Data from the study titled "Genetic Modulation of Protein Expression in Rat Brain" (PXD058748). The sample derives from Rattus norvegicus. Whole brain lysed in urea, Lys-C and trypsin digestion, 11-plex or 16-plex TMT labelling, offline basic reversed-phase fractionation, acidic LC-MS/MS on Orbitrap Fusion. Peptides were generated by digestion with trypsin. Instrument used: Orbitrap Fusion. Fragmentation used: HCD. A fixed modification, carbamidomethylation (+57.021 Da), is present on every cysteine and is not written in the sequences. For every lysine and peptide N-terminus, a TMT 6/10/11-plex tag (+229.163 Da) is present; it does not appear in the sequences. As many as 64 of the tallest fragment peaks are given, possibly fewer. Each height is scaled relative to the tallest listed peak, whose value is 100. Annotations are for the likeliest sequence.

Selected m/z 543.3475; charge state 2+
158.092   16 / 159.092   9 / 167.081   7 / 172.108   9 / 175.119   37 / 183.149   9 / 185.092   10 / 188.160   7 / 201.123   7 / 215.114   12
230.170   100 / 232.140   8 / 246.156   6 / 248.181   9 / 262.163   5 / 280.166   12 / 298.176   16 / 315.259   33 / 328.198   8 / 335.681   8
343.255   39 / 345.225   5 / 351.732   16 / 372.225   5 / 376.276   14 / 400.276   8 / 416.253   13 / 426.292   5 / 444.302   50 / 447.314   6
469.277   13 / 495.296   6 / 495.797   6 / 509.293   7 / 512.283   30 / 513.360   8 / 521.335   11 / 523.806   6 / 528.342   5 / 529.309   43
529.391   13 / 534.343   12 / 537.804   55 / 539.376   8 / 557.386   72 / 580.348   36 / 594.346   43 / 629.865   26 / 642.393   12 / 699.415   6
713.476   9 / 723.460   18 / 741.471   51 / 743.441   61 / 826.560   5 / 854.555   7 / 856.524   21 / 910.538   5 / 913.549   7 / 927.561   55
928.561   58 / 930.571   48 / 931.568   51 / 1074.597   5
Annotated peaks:
* 175.119 = y_1
* 232.140 = y_2
* 345.225 = y_3
* 529.309 = y_5
* 642.393 = y_6
* 743.441 = y_7
* 372.225 = y_7++
* 343.255 = b_1
* 444.302 = b_2
* 557.386 = b_3
* 741.471 = b_5
* 854.555 = b_6
* 158.092 = y_1-NH3
* 215.114 = y_2-NH3
* 328.198 = y_3-NH3
* 512.283 = y_5-NH3
* 426.292 = b_2-H2O
* 539.376 = b_3-H2O
* 723.460 = b_5-H2O
* 315.259 = a_1
* 529.391 = a_3
* 713.476 = a_5
* 826.560 = a_6
* 534.343 = precursor-H2O++
* 167.081 = internal PS-H2O
* 185.092 = internal PS
* 201.123 = internal SI
* 280.166 = internal LPS-H2O
* 298.176 = internal LPS
* 230.170 = cleaved tag
Top hit: ITLPSIGR
Match probability: 99%
Other possibilities: none in contention
Chemical formula: C46[13C]4H89N12[15N]O13
Mass error: -0.3 ppm
Intensity explained: 54%
Backbone bonds with an ion: 6 of 7
Observed mass: 1084.680 Da